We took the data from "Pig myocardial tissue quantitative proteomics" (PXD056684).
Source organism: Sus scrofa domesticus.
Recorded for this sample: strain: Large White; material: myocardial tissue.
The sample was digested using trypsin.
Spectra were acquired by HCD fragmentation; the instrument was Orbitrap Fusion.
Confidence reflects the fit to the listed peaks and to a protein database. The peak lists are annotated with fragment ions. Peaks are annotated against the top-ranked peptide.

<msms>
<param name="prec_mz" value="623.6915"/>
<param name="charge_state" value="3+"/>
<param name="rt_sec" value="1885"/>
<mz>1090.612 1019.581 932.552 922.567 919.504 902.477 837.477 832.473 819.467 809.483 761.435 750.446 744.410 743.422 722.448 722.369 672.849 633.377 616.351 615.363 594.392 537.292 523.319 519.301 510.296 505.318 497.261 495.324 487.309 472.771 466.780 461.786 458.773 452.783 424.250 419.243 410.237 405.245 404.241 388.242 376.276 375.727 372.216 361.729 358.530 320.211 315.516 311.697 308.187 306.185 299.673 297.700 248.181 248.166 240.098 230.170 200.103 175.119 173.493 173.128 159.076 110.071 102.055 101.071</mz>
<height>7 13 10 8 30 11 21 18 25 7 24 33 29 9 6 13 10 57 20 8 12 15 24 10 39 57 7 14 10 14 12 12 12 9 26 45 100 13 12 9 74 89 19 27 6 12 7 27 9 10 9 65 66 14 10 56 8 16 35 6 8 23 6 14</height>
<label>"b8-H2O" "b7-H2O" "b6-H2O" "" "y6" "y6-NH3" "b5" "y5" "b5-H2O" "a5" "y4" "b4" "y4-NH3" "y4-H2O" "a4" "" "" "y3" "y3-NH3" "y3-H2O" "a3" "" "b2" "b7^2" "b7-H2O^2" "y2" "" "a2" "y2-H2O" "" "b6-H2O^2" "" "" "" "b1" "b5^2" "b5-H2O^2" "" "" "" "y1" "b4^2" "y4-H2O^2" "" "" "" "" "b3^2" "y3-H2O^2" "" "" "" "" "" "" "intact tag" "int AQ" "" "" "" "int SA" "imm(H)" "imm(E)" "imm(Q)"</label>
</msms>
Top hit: [TMT6plex]-H[Carbamidomethyl]VVQSISAQQEK[TMT6plex]
Confidence: 0.90
Modifications: a TMT 6/10/11-plex tag on the N-terminus, carbamidomethylation on H1 and a TMT 6/10/11-plex tag on K12
Elemental formula: C75[13C]8H139N21[15N]2O25
Error: +0.3 ppm
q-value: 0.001
Measured neutral mass: 1868.053 Da
Residues the ladder does not order: none